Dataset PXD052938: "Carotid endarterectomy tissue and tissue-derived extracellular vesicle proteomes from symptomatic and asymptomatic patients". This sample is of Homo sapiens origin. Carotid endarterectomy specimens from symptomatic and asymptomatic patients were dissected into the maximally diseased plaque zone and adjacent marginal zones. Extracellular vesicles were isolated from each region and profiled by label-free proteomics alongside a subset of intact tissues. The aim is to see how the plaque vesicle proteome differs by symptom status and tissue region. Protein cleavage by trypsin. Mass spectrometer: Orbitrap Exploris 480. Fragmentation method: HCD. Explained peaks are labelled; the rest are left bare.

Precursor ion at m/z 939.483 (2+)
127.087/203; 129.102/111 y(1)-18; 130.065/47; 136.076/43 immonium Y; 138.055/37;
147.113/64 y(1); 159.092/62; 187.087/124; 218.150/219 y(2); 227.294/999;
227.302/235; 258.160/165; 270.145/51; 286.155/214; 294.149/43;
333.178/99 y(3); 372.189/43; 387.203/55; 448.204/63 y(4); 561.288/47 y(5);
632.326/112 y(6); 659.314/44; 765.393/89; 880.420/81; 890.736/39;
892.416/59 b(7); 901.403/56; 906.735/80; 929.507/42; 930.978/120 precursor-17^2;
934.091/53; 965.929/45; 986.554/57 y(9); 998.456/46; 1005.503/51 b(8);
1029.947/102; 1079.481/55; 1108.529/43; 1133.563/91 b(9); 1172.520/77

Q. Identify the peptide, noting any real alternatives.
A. YRITENDIQIALDDAK
Confidence: almost certain

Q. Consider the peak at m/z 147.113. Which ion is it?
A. m/z: 147.113 | Ion: y(1) | Description: the last residue (K), charge 1+